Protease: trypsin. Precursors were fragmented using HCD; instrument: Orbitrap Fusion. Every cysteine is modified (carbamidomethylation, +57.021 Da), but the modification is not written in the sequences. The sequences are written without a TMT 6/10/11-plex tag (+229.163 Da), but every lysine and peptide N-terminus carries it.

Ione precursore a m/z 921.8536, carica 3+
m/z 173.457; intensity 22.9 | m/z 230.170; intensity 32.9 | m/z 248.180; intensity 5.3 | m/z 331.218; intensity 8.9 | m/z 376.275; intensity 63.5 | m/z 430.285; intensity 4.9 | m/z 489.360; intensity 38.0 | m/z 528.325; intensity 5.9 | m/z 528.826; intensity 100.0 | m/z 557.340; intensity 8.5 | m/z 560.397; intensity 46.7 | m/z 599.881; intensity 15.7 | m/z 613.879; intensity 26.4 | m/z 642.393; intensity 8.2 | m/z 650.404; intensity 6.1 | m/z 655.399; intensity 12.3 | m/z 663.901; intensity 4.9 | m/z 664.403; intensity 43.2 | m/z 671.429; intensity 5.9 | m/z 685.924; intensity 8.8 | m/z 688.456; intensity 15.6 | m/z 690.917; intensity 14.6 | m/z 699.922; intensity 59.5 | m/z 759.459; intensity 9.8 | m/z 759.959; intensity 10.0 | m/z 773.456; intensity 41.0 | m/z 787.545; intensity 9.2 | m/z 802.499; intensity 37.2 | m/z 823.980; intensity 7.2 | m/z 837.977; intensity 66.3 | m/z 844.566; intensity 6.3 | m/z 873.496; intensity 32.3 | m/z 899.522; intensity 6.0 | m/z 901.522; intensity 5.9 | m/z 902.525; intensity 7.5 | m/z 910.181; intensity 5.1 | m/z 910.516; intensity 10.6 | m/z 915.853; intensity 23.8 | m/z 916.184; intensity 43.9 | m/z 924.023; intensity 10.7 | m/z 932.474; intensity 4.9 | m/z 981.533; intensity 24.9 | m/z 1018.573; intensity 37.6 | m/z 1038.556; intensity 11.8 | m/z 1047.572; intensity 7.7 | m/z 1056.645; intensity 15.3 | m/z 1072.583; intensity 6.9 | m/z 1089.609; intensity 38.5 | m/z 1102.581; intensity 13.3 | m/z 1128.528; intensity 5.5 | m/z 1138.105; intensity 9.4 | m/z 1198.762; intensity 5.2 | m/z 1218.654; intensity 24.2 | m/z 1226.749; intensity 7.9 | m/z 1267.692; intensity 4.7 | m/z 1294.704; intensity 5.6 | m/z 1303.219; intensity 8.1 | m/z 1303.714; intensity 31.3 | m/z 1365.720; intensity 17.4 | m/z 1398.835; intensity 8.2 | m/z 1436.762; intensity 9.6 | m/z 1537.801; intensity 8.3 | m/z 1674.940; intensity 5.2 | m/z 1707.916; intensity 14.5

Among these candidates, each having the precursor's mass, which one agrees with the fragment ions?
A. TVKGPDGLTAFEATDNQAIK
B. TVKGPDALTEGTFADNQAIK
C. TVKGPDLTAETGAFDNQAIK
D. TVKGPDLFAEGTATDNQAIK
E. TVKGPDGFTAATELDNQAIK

Answer A: TVKGPDGLTAFEATDNQAIK.

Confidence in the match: 99%
Peak assignments:
cleaved tag 230.170
b1+ 331.218
y1+ 376.275
b2+ 430.285
y2+ 489.360
b6++ 528.826
b7++ 557.340
y3+ 560.397
b8++ 613.879
b9-H2O++ 655.399
b9++ 664.403
y4-NH3+ 671.429
y4+ 688.456
b10-H2O++ 690.917
b10++ 699.922
b11++ 773.456
b3+ 787.545
y5+ 802.499
b12++ 837.977
b4+ 844.566
b13++ 873.496
y6-H2O+ 899.522
prec-H2O+++ 915.853
prec-NH3+++ 916.184
b14++ 924.023
b15++ 981.533
y7+ 1018.573
b16++ 1038.556
b6+ 1056.645
y8-NH3+ 1072.583
y8+ 1089.609
b17++ 1102.581
b18++ 1138.105
a8+ 1198.762
y9+ 1218.654
b8+ 1226.749
y10+ 1365.720
b10+ 1398.835
y11+ 1436.762
y12+ 1537.801
b12+ 1674.940
y14+ 1707.916